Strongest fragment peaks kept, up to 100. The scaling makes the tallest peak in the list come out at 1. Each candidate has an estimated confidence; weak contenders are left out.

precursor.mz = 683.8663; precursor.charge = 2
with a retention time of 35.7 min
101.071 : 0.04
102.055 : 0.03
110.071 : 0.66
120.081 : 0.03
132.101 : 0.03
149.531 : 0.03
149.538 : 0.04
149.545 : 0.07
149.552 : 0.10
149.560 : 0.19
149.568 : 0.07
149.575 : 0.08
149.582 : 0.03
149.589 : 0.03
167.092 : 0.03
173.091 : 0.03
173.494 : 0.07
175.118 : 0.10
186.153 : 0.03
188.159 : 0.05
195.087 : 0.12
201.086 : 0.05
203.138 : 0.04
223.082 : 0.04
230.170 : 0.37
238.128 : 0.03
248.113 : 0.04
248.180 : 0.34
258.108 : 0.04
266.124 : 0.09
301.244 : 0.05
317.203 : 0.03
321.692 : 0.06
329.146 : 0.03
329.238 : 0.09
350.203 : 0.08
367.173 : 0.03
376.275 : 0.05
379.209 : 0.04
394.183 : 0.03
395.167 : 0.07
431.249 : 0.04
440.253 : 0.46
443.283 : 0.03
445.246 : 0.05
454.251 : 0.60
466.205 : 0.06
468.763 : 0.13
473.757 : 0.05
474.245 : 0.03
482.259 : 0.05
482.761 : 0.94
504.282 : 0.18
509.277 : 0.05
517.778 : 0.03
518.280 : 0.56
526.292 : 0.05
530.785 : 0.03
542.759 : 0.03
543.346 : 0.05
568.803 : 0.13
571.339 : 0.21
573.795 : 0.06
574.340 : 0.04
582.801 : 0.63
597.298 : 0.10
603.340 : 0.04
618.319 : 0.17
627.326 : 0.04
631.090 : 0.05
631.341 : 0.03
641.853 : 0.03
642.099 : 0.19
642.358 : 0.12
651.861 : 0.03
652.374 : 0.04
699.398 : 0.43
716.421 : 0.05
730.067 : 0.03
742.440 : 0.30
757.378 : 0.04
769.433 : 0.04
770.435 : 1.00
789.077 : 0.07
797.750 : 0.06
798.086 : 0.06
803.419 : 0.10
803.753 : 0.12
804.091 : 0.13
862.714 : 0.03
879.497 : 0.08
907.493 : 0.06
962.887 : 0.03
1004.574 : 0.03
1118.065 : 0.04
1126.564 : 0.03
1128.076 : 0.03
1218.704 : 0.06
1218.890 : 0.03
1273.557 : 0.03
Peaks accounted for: 770.44 [b7] | 482.76 [b9++] | 110.07 [imm(H)] | 582.80 [b11++] | 454.25 [b8++] | 518.28 [b10++] | 699.40 [b6] | 230.17 [whole tag] | 742.44 [a7] | 571.34 [b4] | 618.32 [b12++] | 195.09 [internal HG] | 597.30 [y6] | 266.12 [internal GAH] | 329.24 [b1] | 879.50 [a8] | 395.17 [internal HGAE] | 907.49 [b8] | 573.80 [b11-H2O++] | 543.35 [a4] | 509.28 [b10-H2O++] | 473.76 [b9-H2O++] | 201.09 [internal AE] | 301.24 [a1] | 445.25 [b8-H2O++] | 203.14 [y2] | 258.11 [internal GAE] | 101.07 [imm(Q)] | 329.15 [internal GAEA] | 167.09 [internal HG-CO] | 132.10 [y1] | 474.25 [b9-NH3++] | 102.06 [imm(E)] | 173.09 [internal AE-CO] | 443.28 [b3]
Peptide: (+229.16)-VGGQAGAHGAEAL [almost certain, 99%]
Elemental formula: C55[13C]4H96N17[15N]O19; Calculated monoisotopic mass: 1365.7204 Da; Intensity explained: 61%; Cleavages seen: 10 of 12; Neutral mass: 1365.718 Da; Cleavage: one end was not made by the enzyme

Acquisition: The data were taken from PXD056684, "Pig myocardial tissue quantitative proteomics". Biological source: Sus scrofa domesticus. Experimental condition: strain: Large White; material: myocardial tissue. Digestion: trypsin. These are HCD spectra acquired on Orbitrap Fusion.